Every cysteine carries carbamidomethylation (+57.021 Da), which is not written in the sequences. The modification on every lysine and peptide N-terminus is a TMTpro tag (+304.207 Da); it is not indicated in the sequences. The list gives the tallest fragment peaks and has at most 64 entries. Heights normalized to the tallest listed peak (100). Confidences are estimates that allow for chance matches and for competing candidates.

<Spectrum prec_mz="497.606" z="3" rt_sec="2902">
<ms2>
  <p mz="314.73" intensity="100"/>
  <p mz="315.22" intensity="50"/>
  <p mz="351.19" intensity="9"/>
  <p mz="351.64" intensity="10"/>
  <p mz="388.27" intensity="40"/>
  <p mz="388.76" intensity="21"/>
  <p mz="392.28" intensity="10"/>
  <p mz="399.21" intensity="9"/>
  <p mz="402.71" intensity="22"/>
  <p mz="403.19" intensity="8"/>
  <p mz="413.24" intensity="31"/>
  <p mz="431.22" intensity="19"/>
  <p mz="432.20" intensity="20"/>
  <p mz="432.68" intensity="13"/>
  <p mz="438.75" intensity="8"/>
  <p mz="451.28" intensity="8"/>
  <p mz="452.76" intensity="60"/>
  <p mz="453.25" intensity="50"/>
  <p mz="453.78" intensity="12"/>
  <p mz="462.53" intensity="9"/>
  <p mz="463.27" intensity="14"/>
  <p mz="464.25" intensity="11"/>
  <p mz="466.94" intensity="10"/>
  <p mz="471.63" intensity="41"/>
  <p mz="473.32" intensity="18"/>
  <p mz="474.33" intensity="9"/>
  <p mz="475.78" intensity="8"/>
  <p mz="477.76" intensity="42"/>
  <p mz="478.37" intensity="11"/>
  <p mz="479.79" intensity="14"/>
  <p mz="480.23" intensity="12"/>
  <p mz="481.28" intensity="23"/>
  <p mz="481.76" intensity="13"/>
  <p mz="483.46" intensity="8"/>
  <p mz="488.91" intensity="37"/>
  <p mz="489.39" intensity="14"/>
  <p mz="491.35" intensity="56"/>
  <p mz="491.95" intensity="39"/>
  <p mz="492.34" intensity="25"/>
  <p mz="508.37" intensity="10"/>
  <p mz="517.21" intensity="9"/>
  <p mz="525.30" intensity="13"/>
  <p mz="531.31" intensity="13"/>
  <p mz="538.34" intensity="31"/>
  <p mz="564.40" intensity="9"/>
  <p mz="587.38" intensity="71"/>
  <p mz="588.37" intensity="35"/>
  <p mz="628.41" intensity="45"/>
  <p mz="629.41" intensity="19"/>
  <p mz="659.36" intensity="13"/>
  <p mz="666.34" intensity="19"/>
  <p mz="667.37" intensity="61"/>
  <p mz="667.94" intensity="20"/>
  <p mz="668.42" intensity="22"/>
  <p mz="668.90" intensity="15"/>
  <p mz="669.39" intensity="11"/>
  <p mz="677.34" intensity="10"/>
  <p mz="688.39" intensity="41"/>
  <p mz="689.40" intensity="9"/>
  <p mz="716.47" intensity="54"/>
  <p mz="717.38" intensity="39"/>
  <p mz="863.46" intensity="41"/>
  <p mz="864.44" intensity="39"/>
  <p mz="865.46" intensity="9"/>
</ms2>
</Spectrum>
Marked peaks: 431.22 is y3 +QQR, 587.38 is y5 +GV, 716.47 is y6 +E, 863.46 is y7 +F, 432.20 is y7++, 392.28 is b1 +S, 491.35 is b2 +V, 628.41 is b3 +H, 314.73 is b3++, 388.27 is b4++ +F, 452.76 is b5++ +E, 481.28 is b6++ +G, 413.24 is y3-H2O, 473.32 is b2-H2O, 491.95 is precursor-H2O+++, 588.37 is y5 iso1, 629.41 is b3 iso1
Peptide: SVHFEGVQQR
Reliability: 0.99
Alternative assignments: none found
Monoisotopic mass: 1489.7962 Da
Intensity explained: 43%
Bonds covered: 7 of 9
Source protein: Cholesterol esterase (KY5_5546, A0A291QGF0)
Precursor neutral mass: 1489.796 Da
Peptide ends: one end was not made by the enzyme

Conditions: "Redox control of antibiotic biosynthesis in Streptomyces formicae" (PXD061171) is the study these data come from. The biological source of the sample is Streptomyces formicae. Sample details: material: whole-cell biomass; medium: SFM agar; time: 5 days growth. Peptides were produced with trypsin as the protease. Fragmentation by CID; spectra measured on Orbitrap Eclipse. The fragment scans are low resolution (about ±0.5 m/z).